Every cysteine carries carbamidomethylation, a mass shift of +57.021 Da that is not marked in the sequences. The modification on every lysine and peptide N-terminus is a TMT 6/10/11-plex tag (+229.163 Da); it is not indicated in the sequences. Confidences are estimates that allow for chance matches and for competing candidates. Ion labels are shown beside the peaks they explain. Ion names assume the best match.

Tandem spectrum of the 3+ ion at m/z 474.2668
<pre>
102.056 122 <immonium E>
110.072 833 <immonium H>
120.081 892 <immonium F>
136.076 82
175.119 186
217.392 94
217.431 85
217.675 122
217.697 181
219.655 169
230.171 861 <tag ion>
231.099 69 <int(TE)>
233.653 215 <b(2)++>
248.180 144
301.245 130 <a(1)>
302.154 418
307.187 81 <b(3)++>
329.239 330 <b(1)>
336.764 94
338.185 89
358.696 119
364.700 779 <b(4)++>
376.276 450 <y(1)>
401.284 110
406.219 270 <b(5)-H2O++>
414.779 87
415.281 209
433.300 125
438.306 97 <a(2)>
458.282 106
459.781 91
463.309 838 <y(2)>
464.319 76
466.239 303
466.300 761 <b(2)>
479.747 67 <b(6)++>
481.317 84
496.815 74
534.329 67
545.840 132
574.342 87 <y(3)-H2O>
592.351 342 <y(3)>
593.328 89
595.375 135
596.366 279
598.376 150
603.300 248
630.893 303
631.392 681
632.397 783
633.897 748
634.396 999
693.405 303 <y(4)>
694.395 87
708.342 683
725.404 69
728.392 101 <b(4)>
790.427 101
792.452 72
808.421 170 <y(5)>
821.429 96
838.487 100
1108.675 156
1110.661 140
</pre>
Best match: VHFDTESK, probability 0.99
Elemental formula: C58[13C]8H103N13[15N]2O19; Calculated monoisotopic mass: 1419.7764 Da; Intensity explained: 46%; Bonds covered: 7 of 7; From protein: Elongation factor G, mitochondrial (Gfm1, Q07803); Protein positions: 482-489; Neutral mass: 1419.779 Da; Residues the ladder does not order: none
Likely interfering peptide: SFEDIHQYR (3+), giving y(1) 175.12, y(2) 338.19, y(3) 466.24, y(4) 603.30, b(4) 708.34, b(5) 821.43

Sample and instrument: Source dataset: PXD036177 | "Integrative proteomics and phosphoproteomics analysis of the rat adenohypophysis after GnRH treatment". Source species: Rattus norvegicus. Sample conditions: material: adenohypophysis; multiplexed conditions: negative control and GnRH (gonadorelin) treated. The digest was prepared with trypsin. MS instrument: Q Exactive HF | fragmentation: HCD.